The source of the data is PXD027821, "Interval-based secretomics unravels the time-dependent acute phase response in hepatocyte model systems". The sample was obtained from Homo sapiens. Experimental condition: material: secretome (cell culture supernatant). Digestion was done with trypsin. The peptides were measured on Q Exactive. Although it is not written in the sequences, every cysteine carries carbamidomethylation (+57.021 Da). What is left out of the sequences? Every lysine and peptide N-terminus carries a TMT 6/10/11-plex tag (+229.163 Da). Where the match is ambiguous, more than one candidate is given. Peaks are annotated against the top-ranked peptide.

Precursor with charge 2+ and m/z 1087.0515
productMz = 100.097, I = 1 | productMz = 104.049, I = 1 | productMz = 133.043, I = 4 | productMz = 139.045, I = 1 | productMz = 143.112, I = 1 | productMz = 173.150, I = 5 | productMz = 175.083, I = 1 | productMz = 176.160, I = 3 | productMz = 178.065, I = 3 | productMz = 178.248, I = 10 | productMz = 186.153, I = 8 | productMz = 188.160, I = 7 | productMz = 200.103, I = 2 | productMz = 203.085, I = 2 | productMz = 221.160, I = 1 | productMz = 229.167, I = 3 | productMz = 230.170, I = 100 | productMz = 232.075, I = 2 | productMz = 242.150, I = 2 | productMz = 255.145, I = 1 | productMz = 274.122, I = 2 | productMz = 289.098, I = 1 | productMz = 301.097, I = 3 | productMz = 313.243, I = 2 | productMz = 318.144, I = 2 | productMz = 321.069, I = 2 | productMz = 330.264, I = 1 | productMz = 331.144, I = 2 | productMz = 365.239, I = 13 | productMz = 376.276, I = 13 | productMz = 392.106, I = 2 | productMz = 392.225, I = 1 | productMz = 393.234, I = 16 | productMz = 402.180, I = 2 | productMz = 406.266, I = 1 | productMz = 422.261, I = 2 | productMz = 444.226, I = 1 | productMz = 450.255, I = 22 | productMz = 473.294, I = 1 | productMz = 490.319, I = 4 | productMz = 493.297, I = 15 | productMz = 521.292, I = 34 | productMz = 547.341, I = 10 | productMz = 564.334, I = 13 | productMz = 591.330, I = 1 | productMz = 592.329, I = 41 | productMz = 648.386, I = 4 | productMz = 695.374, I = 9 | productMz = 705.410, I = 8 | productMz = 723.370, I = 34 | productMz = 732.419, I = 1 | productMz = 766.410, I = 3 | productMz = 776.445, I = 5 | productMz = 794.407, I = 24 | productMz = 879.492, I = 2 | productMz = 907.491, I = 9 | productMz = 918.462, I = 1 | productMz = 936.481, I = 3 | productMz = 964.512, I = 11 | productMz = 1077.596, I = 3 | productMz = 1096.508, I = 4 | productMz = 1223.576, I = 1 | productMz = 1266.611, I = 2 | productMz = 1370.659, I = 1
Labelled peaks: y1 = 376.276, y2 = 490.319, y3 = 547.341, y4 = 648.386, y5 = 705.410, y6 = 776.445, y7 = 936.481, y8 = 1096.508, y10 = 1266.611, b1 = 393.234, b2 = 450.255, b3 = 521.292, b4 = 592.329, b5 = 723.370, b6 = 794.407, b7 = 907.491, b8 = 964.512, b9 = 1077.596, y2-NH3 = 473.294, y7-H2O = 918.462, a1 = 365.239, a2 = 422.261, a3 = 493.297, a4 = 564.334, a5 = 695.374, a6 = 766.410, a7 = 879.492, internal GAA = 200.103, internal AM = 203.085, internal CA = 232.075, internal ALG = 242.150, internal IC = 274.122, internal CAG = 289.098, internal CC = 321.069, internal GIC = 331.144, internal CCA = 392.106, internal LGIC = 444.226, C(cam) immonium = 133.043, whole tag = 230.170
Ranking: {"YGAAMALGICCAGTGNK": "firm"}
Mods: only the fixed ones; Theoretical neutral mass: 2172.0895 Da; Precursor mass error: -0.5 ppm; Protein's organism: Homo sapiens; Order taken from the database: none